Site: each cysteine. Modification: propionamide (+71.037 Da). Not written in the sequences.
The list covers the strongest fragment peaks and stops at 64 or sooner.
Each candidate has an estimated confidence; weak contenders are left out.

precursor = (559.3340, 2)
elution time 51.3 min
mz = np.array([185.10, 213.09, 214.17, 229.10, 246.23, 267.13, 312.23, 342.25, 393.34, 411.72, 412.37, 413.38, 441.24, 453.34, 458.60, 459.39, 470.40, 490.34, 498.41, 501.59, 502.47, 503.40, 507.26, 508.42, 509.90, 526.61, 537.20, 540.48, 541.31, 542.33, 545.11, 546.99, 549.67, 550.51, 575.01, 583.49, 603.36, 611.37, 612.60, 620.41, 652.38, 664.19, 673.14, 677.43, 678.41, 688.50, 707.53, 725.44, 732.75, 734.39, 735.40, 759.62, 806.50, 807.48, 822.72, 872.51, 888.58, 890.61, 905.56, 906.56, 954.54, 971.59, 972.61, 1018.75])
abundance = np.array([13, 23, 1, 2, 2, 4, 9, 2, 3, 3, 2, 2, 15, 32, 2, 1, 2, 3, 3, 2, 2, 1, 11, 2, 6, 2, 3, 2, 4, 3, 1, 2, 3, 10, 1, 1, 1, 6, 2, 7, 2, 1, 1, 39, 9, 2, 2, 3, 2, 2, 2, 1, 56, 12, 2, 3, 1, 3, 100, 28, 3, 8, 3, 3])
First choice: VLVEGINFVK
Confidence in the match: 99%
Modifications: none; Calculated mass: 1116.6543 Da; Precursor error: -0.8 ppm; Backbone bonds with an ion: 9 of 9; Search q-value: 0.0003; Measured neutral mass: 1116.653 Da; Stretches of unproven order: none
Explained peaks:
m/z 185.10: a2
m/z 213.09: b2
m/z 229.10: y2-NH3
m/z 246.23: y2
m/z 312.23: b3
m/z 393.34: y3
m/z 413.38: a4
m/z 441.24: b4
m/z 453.34: y8 2+
m/z 490.34: y4-NH3
m/z 498.41: b5
m/z 507.26: y4
m/z 508.42: y4 13C
m/z 509.90: y9 2+
m/z 550.51: parent-H2O 2+
m/z 611.37: b6
m/z 620.41: y5
m/z 677.43: y6
m/z 678.41: y6 13C
m/z 725.44: b7
m/z 806.50: y7
m/z 807.48: y7 13C
m/z 872.51: b8
m/z 905.56: y8
m/z 906.56: y8 13C
m/z 954.54: b9-NH3
m/z 971.59: b9
m/z 972.61: b9 13C
m/z 1018.75: y9

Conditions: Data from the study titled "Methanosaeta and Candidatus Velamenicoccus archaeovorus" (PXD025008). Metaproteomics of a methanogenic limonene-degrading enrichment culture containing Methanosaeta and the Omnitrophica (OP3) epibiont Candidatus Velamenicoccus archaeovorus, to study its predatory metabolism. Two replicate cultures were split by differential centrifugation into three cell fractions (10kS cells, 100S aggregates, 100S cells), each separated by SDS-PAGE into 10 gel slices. Experimental condition: run type: fraction series; organism: Methanosaeta and Candidatus Velamenicoccus archaeovorus (enrichment culture); material: cells; medium: methanogenic medium with limonene as carbon source; extract: 10 000 S pellet (10kS cells); fraction: gel slice 10. Proteins were subjected to digestion with trypsin. These are CID spectra acquired on LTQ Orbitrap Velos. Fragment tolerance: 0.5 m/z.